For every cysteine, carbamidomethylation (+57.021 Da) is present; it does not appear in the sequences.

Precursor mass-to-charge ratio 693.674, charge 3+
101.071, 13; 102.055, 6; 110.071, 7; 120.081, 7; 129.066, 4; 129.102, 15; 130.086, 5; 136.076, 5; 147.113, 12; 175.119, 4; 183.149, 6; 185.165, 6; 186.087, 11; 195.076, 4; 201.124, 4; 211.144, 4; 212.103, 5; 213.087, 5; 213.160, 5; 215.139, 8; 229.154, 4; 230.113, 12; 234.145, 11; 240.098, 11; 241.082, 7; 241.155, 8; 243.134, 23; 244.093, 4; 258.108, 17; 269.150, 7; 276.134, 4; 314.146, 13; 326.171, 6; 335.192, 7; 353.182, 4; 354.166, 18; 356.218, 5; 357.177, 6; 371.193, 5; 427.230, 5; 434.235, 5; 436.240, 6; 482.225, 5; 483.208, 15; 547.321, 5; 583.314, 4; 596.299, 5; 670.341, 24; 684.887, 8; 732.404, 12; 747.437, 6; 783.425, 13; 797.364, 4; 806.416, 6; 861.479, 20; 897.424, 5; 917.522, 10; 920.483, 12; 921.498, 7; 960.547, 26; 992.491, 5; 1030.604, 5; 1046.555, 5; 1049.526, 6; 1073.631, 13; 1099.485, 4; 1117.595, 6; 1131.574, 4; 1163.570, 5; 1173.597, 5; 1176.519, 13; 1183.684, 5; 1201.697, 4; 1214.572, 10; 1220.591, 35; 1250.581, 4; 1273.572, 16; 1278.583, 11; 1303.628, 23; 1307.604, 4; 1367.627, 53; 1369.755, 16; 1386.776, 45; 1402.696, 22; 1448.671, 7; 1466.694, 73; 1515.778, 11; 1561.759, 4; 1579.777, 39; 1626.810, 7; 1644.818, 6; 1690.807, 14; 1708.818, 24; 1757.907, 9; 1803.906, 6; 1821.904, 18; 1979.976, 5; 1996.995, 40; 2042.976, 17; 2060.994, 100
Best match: QELEIVM(+15.99)GNEHISFTTSK
Confidence: confident, 99%
Modifications: oxidation on M7 | Formula: C89H143N23O32S | Explained intensity: 54% | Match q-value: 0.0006 | Observed mass: 2078.000 Da
Assigned peaks: 147.113 (y1); 234.145 (y2); 335.192 (y3); 436.240 (y4); 583.314 (y5); 670.341 (y6); 783.425 (y7); 920.483 (y8); 1049.526 (y9); 1163.570 (y10); 1220.591 (y11); 1367.627 (y12); 1466.694 (y13); 1579.777 (y14); 1708.818 (y15); 1821.904 (y16); 258.108 (b2); 371.193 (b3); 129.102 (y1-H2O); 130.086 (y1-NH3); 1303.628 (y12-CH4SO); 1402.696 (y13-CH4SO); 1448.671 (y13-H2O); 1515.778 (y14-CH4SO); 1561.759 (y14-H2O); 1644.818 (y15-CH4SO); 1690.807 (y15-H2O); 1757.907 (y16-CH4SO); 1803.906 (y16-H2O); 240.098 (b2-H2O); 241.082 (b2-NH3); 353.182 (b3-H2O); 354.166 (b3-NH3); 482.225 (b4-H2O); 483.208 (b4-NH3); 1278.583 (b11-H2O); 101.071 (a1); 230.113 (a2); 185.165 (internal IV-CO); 201.124 (internal IS); 213.160 (internal IV); 215.139 (internal EL-CO); 243.134 (internal EL); 244.093 (internal NE); 356.218 (internal LEI); 102.055 (Imm-E); 110.071 (Imm-H); 120.081 (Imm-F)

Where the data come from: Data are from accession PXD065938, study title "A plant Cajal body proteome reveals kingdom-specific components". This one is from Nicotiana benthamiana. Sample details: material: leaf nuclear fractions and isolated Cajal bodies; extract: fluorescence-activated sorted nuclei and particles, crosslink reversed; method: label-free, Orbitrap Exploris 480, top20 HCD; pooled peak list. The peptides result from digestion with trypsin. Where isotope peaks gave a fragment's charge, it was converted to its singly charged m/z.